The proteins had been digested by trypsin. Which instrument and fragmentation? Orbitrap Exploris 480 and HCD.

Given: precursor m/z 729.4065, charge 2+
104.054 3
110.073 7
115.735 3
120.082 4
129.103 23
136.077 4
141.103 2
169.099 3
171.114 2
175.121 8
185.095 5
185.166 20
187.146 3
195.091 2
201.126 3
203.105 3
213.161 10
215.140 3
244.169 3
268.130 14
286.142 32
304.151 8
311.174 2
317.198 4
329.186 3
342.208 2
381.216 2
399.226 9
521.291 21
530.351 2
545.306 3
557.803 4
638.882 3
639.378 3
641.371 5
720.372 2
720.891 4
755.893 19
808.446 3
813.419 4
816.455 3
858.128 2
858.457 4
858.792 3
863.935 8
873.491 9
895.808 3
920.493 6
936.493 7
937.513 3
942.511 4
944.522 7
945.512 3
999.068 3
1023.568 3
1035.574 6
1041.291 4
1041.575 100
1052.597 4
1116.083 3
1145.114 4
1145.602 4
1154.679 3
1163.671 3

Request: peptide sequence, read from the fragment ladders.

The precursor appears at m/z 729.4065 with charge 2+; its neutral mass is 1456.798 Da.

Starting from water plus a proton (19.018), the y series reads from the C-terminus:
y1 175.121: +156.103 = R
y3 317.198: +142.077 = maybe A + A
y5 545.306: +228.108 = a gap consistent with D + L/I, or E + V, or M + P
y ion 816.455: +271.149 = residues left unassigned
y ion 873.491: +57.036 = G
y ion 944.522: +71.031 = A
y ion 1041.575: +97.053 = P
MH+ exceeds the last y ion by 416.23, corresponding to residues left unassigned

b series, reading in from the N-terminus, initial value a proton (1.007):
b2 203.105: +202.098 = maybe T + T
b3 304.151: +101.046 = T

Joining the ladders at b 304.151 and y 1041.575: 113.09 = L/I

So far the sequence reads (202.098 Da)TLPAG(271.149 Da)(228.108 Da)(142.077 Da)R, with masses in place of the unread parts. L stands for leucine or isoleucine, which have the same mass.

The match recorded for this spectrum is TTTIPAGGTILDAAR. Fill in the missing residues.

202.098 Da is TT, whose residues add up to 202.095.
271.149 Da is GTI, whose residues add up to 271.153.
228.108 Da is LD, whose residues add up to 228.111.
142.077 Da is AA, whose residues add up to 142.074.
The whole peptide comes to 1456.789 Da, against 1456.798 measured.

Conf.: 0.99
Fragment ions: int PA-CO = 141.103 | int PA = 169.099 | y1 = 175.121 | b2-H2O = 185.095 | int TI-CO = 187.146 | b2 = 203.105 | int TI = 215.140 | b3-H2O = 286.142 | b3 = 304.151 | y3 = 317.198 | int GGTI = 329.186 | int ILD = 342.208 | b4-H2O = 399.226 | y11(2+) = 521.291 | y5 = 545.306 | y6-NH3 = 641.371 | parent-NH3(2+) = 720.891 | y8 = 816.455 | y9 = 873.491 | y10 = 944.522 | y11-H2O = 1023.568 | y11 = 1041.575 | y12 = 1154.679